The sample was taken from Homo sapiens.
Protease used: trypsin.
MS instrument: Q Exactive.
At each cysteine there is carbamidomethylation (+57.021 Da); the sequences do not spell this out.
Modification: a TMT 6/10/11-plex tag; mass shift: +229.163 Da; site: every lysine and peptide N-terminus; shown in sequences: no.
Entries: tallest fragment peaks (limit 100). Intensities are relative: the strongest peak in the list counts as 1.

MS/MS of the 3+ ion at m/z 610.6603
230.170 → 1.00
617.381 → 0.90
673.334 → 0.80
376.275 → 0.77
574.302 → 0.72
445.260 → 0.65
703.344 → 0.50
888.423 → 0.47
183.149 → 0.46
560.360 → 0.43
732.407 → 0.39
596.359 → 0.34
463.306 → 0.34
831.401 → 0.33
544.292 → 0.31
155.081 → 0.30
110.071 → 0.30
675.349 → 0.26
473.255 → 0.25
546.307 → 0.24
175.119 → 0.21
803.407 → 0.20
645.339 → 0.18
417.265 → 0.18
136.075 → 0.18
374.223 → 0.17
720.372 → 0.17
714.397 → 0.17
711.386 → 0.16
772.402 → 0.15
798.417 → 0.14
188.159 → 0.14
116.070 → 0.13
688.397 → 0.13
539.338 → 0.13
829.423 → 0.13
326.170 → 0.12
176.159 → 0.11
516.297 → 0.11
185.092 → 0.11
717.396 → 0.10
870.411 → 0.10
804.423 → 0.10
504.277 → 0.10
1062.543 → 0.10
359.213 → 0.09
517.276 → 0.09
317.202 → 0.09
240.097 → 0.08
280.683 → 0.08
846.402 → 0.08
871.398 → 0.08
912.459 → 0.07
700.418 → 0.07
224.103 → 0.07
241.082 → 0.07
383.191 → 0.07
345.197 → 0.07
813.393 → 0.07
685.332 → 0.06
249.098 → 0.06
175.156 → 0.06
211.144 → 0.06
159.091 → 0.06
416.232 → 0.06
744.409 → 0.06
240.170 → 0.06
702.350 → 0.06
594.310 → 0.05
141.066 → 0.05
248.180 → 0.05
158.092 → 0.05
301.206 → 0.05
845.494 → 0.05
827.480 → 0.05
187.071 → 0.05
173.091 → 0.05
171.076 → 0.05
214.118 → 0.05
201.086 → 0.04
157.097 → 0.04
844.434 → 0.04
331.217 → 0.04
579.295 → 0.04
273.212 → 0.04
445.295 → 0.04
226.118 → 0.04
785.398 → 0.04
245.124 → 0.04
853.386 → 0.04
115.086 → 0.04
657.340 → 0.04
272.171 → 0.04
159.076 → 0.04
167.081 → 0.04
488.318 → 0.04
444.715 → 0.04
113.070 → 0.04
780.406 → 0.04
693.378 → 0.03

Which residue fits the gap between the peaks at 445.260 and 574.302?
Observed 129.042, residue mass 129.043, matched to glutamate (E).

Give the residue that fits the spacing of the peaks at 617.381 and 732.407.
The interval measures 115.026 and matches aspartate (D), residue mass 115.027.

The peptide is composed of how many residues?
It contains 14 residues.

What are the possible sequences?
SGAEEQGPIDGPSK, probability 0.99

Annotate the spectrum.
y(1) = 376.275; y(2) = 463.306; y(3) = 560.360; y(3)^2+ = 280.683; y(4) = 617.381; y(5) = 732.407; y(6) = 845.494; b(1) = 317.202; b(2) = 374.223; b(3) = 445.260; b(4) = 574.302; b(5) = 703.344; b(6) = 831.401; b(7) = 888.423; y(2)-H2O = 445.295; y(3)-NH3^2+ = 272.171; y(5)-H2O = 714.397; y(6)-H2O = 827.480; b(5)-H2O = 685.332; b(6)-H2O = 813.393; b(7)-H2O = 870.411; b(7)-NH3 = 871.398; a(3) = 417.265; a(4) = 546.307; a(5) = 675.349; a(6) = 803.407; GP internal = 155.081; PS-CO internal = 157.097; PS-H2O internal = 167.081; AE-CO internal = 173.091; PI-CO internal = 183.149; PS internal = 185.092; AE internal = 201.086; PI internal = 211.144; PID internal = 326.170; GPID internal = 383.191; intact tag = 230.170

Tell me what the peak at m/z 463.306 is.
m/z 463.306 = y(2); the last 2 residues (SK), charge 1+.

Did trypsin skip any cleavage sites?
Zero missed sites.